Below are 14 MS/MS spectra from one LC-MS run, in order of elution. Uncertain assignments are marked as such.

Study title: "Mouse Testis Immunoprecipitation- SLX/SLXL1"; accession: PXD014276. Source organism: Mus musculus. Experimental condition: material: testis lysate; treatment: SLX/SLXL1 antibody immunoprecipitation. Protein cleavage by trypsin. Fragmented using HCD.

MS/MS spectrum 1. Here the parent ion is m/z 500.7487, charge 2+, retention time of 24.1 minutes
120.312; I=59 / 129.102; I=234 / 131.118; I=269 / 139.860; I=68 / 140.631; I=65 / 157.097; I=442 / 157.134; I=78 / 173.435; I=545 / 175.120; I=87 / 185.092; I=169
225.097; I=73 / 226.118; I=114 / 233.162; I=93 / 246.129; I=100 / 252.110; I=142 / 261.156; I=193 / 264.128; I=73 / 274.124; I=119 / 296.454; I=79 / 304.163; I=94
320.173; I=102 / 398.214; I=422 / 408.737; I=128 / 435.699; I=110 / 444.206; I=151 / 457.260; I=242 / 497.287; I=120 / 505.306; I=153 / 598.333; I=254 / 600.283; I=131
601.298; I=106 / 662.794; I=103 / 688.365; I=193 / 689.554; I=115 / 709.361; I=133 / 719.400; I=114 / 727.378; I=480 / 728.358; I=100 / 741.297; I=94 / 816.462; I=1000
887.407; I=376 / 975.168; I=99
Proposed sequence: LC[Carbamidomethyl]ETVHNK
Conf.: 99%
Competing matches: none
Matched intensity: 34%
Bond coverage: 6 of 7
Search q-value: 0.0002
Annotated peaks:
* 727.38 = y6
* 398.21 = y3
* 887.41 = y7
* 598.33 = y5
* 129.10 = y1-H2O
* 261.16 = y2
* 444.21 = y7²⁺
* 709.36 = y6-H2O
* 497.29 = y4
* 274.12 = b2
* 435.70 = y7-NH3²⁺
* 246.13 = a2

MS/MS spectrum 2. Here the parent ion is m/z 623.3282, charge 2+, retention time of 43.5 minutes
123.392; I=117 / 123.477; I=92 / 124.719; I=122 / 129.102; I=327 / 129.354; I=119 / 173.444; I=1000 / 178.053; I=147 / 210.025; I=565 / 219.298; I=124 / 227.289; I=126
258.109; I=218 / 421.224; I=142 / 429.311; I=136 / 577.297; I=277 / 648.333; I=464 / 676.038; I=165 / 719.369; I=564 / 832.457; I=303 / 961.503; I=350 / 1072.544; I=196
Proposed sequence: GVQELAASSQQK
Conf.: 90%
Competing matches: none
Matched intensity: 49%
Bond coverage: 5 of 11
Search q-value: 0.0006
Annotated peaks:
* 719.37 = y7
* 648.33 = y6
* 961.50 = y9
* 129.10 = a2
* 832.46 = y8
* 577.30 = y5
* 258.11 = internal QE
* 1072.54 = y10-NH3

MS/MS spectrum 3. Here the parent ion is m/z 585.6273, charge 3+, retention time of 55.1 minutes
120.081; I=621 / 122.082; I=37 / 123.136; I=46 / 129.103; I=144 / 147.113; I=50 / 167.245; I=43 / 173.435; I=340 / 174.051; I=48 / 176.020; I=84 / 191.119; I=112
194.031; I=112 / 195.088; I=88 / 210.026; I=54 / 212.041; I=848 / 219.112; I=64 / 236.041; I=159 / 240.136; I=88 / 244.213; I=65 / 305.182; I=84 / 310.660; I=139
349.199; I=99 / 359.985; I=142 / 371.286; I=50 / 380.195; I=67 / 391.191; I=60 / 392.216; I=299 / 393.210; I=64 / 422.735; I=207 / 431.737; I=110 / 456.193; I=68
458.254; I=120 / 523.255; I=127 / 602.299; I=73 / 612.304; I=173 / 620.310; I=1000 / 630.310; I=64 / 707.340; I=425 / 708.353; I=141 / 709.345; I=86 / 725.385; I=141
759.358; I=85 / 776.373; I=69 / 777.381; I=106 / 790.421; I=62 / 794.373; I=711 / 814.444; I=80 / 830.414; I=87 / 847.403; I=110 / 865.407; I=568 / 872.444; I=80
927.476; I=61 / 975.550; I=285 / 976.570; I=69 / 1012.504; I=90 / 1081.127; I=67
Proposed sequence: EKKEDIFASSPMSGTK
Conf.: 99%
Competing matches: none
Matched intensity: 55%
Bond coverage: 9 of 15
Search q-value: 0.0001
Annotated peaks:
* 620.31 = y6
* 794.37 = y8
* 120.08 = immonium F
* 865.41 = y9
* 707.34 = y7
* 392.22 = y4
* 612.30 = b5-H2O
* 129.10 = y1-H2O
* 725.39 = b6-H2O
* 310.66 = y6²⁺
* 523.26 = y5
* 191.12 = internal FA-CO
* 847.40 = y9-H2O
* 240.14 = b2-H2O
* 305.18 = y3
* 872.44 = b7-H2O
* 602.30 = y6-H2O
* 630.31 = b5
* 219.11 = internal FA
* 147.11 = y1

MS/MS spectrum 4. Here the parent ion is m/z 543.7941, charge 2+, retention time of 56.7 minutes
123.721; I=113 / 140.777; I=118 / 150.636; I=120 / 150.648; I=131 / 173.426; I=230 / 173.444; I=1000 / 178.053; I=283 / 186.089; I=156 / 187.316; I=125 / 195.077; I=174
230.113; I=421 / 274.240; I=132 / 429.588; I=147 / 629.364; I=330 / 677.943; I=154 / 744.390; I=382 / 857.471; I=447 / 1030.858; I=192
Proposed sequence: TQIDSPLNAK
Conf.: 90%
Competing matches: none
Matched intensity: 34%
Bond coverage: 3 of 9
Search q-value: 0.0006
Annotated peaks:
* 857.47 = y8
* 230.11 = b2
* 744.39 = y7
* 629.36 = y6

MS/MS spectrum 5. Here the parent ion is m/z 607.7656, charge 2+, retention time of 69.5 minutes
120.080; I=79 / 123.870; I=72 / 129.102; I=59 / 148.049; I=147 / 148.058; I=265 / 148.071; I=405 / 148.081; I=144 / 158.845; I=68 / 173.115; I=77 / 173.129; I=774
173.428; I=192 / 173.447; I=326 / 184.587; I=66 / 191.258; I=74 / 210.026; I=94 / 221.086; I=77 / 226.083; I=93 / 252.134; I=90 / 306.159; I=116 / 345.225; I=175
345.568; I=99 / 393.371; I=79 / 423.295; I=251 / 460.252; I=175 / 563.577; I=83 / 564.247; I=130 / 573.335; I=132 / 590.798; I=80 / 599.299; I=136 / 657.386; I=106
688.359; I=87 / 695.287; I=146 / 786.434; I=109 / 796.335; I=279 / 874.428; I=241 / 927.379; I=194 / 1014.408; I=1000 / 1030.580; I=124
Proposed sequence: TVSMTMEEMR
Conf.: 99%
Competing matches: none
Matched intensity: 39%
Bond coverage: 6 of 9
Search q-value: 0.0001
Annotated peaks:
* 1014.41 = y8
* 173.13 = a2
* 796.34 = y6
* 927.38 = y7
* 695.29 = y5
* 564.25 = y4
* 306.16 = y2

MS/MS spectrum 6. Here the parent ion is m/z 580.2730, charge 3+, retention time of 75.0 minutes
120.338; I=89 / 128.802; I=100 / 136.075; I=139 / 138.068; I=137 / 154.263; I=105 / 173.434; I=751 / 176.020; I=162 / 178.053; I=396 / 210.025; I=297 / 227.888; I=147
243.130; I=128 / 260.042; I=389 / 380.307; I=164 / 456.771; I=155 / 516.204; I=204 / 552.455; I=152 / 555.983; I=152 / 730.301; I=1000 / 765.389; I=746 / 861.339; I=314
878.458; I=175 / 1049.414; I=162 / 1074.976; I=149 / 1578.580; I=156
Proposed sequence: REDDVDMLGEEFRK
Conf.: 90%
Competing matches: none
Matched intensity: 36%
Bond coverage: 4 of 13
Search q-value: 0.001
Annotated peaks:
* 730.30 = b6
* 765.39 = y6
* 861.34 = b7
* 516.20 = b4

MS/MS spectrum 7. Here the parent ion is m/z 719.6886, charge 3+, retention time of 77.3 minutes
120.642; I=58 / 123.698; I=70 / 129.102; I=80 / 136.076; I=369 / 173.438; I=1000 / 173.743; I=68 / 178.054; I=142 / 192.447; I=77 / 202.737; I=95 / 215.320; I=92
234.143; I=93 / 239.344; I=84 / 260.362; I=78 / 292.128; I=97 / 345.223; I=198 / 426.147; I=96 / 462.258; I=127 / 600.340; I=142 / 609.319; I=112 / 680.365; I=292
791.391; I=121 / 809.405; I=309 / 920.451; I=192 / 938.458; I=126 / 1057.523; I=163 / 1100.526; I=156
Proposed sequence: KQTIENSQGAYQEAFDISK
Conf.: 90%
Competing matches: none
Matched intensity: 51%
Bond coverage: 7 of 18
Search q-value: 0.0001
Annotated peaks:
* 136.08 = immonium Y
* 809.41 = y7
* 680.37 = y6
* 920.45 = y8-NH3
* 1057.52 = b10
* 1100.53 = y9
* 600.34 = b5
* 462.26 = y4
* 791.39 = y7-H2O
* 609.32 = y5
* 292.13 = internal YQ
* 234.14 = y2
* 129.10 = y1-H2O

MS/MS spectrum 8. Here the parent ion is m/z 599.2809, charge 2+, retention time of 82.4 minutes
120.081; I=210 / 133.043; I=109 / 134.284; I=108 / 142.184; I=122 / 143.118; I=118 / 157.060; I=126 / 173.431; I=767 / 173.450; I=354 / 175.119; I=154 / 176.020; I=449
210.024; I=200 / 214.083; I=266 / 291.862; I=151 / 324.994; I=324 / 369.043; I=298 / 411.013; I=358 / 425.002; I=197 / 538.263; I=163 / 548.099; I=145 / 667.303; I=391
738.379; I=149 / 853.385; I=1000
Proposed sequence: SSGLWEEAYR
Conf.: 90%
Competing matches: none
Matched intensity: 34%
Bond coverage: 4 of 9
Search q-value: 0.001
Annotated peaks:
* 853.39 = y6
* 667.30 = y5
* 214.08 = b3-H2O
* 538.26 = y4
* 175.12 = y1
* 157.06 = b2-H2O

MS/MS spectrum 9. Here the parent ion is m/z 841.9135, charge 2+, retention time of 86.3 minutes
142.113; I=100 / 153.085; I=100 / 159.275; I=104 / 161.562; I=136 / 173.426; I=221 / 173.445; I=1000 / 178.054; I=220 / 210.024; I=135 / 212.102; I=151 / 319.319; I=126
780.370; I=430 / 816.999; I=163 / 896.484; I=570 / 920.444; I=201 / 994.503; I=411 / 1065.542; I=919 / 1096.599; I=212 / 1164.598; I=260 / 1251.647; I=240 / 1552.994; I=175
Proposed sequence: GYPNSVATLSTC[Carbamidomethyl]SGLR
Conf.: 90%
Competing matches: none
Matched intensity: 38%
Bond coverage: 5 of 15
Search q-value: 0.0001
Annotated peaks:
* 1065.54 = y10
* 780.37 = y7
* 994.50 = y9
* 1164.60 = y11
* 1251.65 = y12

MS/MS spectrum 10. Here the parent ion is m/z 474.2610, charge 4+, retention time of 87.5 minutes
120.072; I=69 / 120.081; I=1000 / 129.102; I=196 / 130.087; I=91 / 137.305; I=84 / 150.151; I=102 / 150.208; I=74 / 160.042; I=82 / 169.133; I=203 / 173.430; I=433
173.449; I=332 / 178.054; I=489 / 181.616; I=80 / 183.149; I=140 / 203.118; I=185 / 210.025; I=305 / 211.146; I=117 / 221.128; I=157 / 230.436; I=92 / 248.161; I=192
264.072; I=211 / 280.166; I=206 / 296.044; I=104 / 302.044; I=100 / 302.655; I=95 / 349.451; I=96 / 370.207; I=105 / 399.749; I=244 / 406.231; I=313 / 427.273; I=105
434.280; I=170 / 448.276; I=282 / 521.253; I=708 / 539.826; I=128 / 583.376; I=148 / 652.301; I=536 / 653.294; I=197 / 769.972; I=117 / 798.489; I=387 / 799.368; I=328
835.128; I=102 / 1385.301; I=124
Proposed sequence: SKKPIMLPVTFMDGTTK
Conf.: 90%
Competing matches: none
Matched intensity: 51%
Bond coverage: 7 of 16
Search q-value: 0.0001
Annotated peaks:
* 120.08 = immonium F
* 521.25 = y5
* 652.30 = y6
* 798.49 = b7
* 799.37 = y7
* 406.23 = y4
* 448.28 = b8²⁺
* 399.75 = b7²⁺
* 129.10 = y1-H2O
* 248.16 = y2
* 183.15 = internal PI-CO
* 539.83 = b10-NH3²⁺
* 211.15 = internal PI
* 130.09 = y1-NH3

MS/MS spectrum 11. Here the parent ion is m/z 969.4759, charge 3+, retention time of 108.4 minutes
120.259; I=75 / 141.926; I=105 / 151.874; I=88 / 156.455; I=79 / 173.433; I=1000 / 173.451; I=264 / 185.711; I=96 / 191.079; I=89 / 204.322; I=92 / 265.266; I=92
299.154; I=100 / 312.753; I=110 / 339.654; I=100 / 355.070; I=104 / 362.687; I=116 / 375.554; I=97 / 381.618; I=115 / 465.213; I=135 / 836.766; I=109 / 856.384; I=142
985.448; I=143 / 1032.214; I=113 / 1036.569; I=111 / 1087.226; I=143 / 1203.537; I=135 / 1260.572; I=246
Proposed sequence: QAPVRPEQGQGLANSIGAFEYVEC[Carbamidomethyl]SAK
Conf.: 60%
Competing matches: something else (40%)
Annotated peaks:
* 1260.57 = y11
* 985.45 = y8
* 856.38 = y7
* 465.21 = y4
* 1203.54 = y10

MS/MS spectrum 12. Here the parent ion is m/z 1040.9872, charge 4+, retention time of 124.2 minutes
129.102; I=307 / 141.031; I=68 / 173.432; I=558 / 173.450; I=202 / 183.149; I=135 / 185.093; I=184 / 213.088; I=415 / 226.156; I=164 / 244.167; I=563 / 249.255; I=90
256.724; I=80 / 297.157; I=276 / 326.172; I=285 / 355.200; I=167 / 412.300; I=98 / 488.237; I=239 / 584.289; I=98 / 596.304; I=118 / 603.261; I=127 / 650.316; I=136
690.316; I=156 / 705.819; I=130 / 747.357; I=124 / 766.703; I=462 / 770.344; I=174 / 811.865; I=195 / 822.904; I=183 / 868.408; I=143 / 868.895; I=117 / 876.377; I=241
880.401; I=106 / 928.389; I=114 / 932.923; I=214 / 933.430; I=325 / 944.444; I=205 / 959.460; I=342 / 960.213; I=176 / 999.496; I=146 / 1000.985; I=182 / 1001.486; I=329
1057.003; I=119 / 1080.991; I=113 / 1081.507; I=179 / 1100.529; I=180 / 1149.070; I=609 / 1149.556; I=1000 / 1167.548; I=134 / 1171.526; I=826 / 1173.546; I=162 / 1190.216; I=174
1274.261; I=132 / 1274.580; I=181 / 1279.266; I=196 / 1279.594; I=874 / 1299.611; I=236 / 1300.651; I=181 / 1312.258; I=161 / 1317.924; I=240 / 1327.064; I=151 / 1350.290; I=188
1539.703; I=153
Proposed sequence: IPDPTAVRPEDWDENEPAQIEDSSAVKPDGWLDDEPK
Conf.: 90%
Competing matches: none
Matched intensity: 45%
Bond coverage: 13 of 36
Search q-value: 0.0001
Annotated peaks:
* 1171.53 = y10
* 1149.07 = y21²⁺
* 244.17 = y2
* 959.46 = y8
* 1001.49 = y18²⁺ isotope
* 933.43 = b16²⁺ isotope
* 129.10 = y1-H2O
* 326.17 = b3
* 297.16 = internal PAQ
* 488.24 = y4
* 1299.61 = y11
* 932.92 = b16²⁺
* 944.44 = y17²⁺
* 1279.27 = y34³⁺
* 1000.99 = y18²⁺
* 1100.53 = y20²⁺
* 355.20 = y3-H2O
* 226.16 = y2-H2O
* 1539.70 = y14-NH3
* 868.41 = b15²⁺
* 650.32 = y11²⁺
* 183.15 = a2
* 603.26 = y5
* 596.30 = b11²⁺
* 1080.99 = b19²⁺

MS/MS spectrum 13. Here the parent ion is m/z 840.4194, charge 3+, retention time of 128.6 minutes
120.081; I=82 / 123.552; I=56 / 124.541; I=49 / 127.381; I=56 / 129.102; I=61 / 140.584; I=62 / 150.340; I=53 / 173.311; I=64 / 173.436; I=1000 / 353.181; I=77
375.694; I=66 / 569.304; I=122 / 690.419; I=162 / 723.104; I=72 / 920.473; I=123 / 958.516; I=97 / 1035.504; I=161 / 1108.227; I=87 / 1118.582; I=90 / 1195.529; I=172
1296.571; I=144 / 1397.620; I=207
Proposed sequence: AQQQLLQQLATTC[Carbamidomethyl]DDDTTSLLR
Conf.: 90%
Competing matches: none
Matched intensity: 36%
Bond coverage: 7 of 21
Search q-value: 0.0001
Annotated peaks:
* 1397.62 = y12
* 1195.53 = y10
* 690.42 = y6
* 1035.50 = y9
* 1296.57 = y11
* 920.47 = y8
* 569.30 = b5

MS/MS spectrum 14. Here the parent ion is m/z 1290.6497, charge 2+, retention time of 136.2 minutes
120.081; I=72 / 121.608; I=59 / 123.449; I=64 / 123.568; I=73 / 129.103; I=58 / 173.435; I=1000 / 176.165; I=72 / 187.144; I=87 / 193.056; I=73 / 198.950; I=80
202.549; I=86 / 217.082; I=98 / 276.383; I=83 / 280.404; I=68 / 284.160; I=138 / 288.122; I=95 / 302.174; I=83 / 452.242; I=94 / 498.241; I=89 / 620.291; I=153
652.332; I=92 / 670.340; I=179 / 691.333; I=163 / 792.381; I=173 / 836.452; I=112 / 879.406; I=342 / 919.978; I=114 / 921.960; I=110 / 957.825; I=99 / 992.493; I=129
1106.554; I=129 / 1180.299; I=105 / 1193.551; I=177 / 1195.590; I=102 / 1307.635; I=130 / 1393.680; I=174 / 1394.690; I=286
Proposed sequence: TLSVSEALADTVSLSNLSTAQDTEK
Conf.: 90%
Competing matches: none
Matched intensity: 45%
Bond coverage: 9 of 24
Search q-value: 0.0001
Annotated peaks:
* 879.41 = y8
* 1394.69 = y13 isotope
* 670.34 = b7-H2O
* 1193.55 = y11
* 1393.68 = y13
* 792.38 = y7
* 691.33 = y6
* 620.29 = y5
* 284.16 = b3-H2O
* 1106.55 = y10
* 992.49 = y9
* 288.12 = internal SEA
* 187.14 = a2
* 302.17 = b3
* 129.10 = y1-H2O